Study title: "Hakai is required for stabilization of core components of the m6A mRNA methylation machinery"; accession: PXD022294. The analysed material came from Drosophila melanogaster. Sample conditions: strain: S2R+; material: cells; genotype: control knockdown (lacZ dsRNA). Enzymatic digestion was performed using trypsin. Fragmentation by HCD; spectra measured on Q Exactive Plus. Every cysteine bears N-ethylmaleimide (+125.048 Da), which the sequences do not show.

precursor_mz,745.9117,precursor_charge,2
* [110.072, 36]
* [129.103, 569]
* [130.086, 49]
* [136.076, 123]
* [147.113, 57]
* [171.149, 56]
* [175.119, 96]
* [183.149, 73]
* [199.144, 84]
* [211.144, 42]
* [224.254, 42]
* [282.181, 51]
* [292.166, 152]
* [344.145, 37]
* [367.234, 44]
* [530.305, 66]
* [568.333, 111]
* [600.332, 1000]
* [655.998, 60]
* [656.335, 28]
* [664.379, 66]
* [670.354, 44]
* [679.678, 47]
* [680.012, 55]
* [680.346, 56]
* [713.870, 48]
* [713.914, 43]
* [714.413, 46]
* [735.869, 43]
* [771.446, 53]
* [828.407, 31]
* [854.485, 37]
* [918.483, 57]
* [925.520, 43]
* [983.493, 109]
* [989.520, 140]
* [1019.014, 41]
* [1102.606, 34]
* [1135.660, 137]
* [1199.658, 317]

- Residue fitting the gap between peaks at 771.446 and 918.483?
  The spacing of 147.037 matches methionine (M) with oxidation, whose residue mass is 147.035.

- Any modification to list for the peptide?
  Yes, the peptide is modified: oxidation on M6.

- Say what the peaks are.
  - 175.119: y1 +R
- 530.305: y4 +NQL
- 771.446: y6 +QI
- 918.483: y7 +M[Oxidation]
- 989.520: y8 +A
- 1102.606: y9 +L
- 1199.658: y10 +P
- 600.332: y10++
- 664.379: y11++ +K
- 292.166: b2 +YK
- 854.485: y7-CH4SO
- 925.520: y8-CH4SO
- 1135.660: y10-CH4SO
- 568.333: y10-CH4SO++
- 713.914: parent-CH4SO++
- 183.149: int. PL-CO
- 211.144: int. PL
- 282.181: int. PLA
- 136.076: imm. Y
- 714.413: parent-CH4SO++ isotope

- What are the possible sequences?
  1. YKPLAM[Oxidation]QINQLR (0.99)

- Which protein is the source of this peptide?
  Rho-associated protein kinase (Rok, Q9U779), residues 70 to 81.